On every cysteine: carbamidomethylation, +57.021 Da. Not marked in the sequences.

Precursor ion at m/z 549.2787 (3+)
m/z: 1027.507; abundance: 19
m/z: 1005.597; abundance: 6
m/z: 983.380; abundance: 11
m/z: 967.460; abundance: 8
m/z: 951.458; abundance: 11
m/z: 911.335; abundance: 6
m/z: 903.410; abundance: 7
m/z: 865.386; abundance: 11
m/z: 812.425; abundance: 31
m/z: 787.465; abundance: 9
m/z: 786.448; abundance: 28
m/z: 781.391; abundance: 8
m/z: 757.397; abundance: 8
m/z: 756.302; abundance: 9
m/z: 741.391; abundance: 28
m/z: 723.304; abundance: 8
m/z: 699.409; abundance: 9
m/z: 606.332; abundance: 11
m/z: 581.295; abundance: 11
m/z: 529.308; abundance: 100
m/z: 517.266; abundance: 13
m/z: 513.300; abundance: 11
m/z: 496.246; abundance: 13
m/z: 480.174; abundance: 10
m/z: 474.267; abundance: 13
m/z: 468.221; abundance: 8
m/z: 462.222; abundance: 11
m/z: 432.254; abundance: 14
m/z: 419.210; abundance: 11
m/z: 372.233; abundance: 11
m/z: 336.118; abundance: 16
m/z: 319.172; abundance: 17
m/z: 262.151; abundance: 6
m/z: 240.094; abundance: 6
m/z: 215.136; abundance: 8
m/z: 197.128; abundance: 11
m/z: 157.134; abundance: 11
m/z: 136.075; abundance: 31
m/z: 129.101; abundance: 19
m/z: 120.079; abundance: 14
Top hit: DGYVALSQASDGHVVK, probability 90%
Modified residues: none; Molecular formula: C71H112N20O25; Theoretical neutral mass: 1644.8107 Da; Precursor error: +2.1 ppm; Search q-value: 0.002; Order not fixed by the main ion series: D1-Y3, A5-L6, S7-Q8, S10-K16
Assignments: [(741.391, "y7"), (812.425, "y8"), (1027.507, "y10"), (606.332, "y12++"), (336.118, "b3"), (129.101, "y1-H2O"), (319.172, "y6-NH3++"), (757.397, "y15-NH3++"), (136.075, "imm Y")]

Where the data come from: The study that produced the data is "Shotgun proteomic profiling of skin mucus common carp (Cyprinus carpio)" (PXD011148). Source organism: Cyprinus carpio. The sample: material: skin mucus; treatment: Ichthyophthirius multifiliis exposure by cohabitation; time: 1 day post-exposure; group: exposed 1 day. The peptides come from proteins digested with trypsin. Instrument used: TripleTOF 5600.